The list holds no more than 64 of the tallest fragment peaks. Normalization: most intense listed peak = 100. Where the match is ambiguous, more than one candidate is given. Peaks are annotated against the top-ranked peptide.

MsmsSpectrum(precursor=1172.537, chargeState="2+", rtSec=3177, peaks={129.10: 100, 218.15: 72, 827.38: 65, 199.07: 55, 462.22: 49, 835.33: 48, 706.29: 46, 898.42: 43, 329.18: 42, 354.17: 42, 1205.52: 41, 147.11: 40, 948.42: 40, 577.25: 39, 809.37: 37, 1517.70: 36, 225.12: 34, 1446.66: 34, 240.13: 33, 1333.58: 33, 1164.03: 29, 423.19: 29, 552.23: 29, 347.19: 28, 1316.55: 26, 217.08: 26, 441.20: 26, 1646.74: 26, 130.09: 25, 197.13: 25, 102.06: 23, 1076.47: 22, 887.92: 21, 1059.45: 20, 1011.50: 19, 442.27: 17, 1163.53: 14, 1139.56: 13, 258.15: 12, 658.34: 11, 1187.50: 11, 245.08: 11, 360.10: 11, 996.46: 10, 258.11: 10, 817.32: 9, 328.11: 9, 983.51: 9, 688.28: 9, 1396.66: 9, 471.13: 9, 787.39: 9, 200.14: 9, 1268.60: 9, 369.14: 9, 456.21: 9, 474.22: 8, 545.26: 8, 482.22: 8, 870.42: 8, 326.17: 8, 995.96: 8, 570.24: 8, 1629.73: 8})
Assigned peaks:
147.11  y1 +K
218.15  y2 +A
347.19  y3 +E
462.22  y4 +D
577.25  y5 +D
706.29  y6 +E
835.33  y7 +E
948.42  y8 +L
1076.47  y9 +Q
1205.52  y10 +E
1333.58  y11 +Q
1446.66  y12 +L
1517.70  y13 +A
1646.74  y14 +E
887.92  y15++ +K
995.96  y17++ +SE
225.12  b2 +[Gln->pyro-Glu]-QI
354.17  b3 +E
441.20  b4 +S
570.24  b5 +E
827.38  b7 +KE
898.42  b8 +A
1011.50  b9 +L
1139.56  b10 +Q
1268.60  b11 +E
1396.66  b12 +Q
129.10  y1-H2O
130.09  y1-NH3
200.14  y2-H2O
329.18  y3-H2O
688.28  y6-H2O
817.32  y7-H2O
1059.45  y9-NH3
1187.50  y10-H2O
1316.55  y11-NH3
423.19  b4-H2O
552.23  b5-H2O
809.37  b7-H2O
197.13  a2
326.17  a3
870.42  a8
983.51  a9
1163.53  precursor-H2O++
1164.03  precursor-NH3++
199.07  int(ES-H2O)
217.08  int(ES)
240.13  int(EK-H2O)
245.08  int(ED)
258.11  int(QE)
258.15  int(EK)
360.10  int(EDD)
442.27  int(KEAL)
474.22  int(ESEK)
102.06  immonium E
996.46  y17++ M+1
Likeliest peptide: [Gln->pyro-Glu]-QIESEKEALQEQLEEDDEAK
Assignment confidence: firm
Next best: n/a
Elemental formula: C97H154N24O43; Explained intensity: 95%; Bond coverage: 18 of 19; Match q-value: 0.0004; Order not shown by the fragments: Q1-I2

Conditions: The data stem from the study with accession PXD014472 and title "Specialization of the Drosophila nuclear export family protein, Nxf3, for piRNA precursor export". The sample was prepared from Drosophila melanogaster. Digestion was done with trypsin. MS instrument: Q Exactive HF | fragmentation: HCD.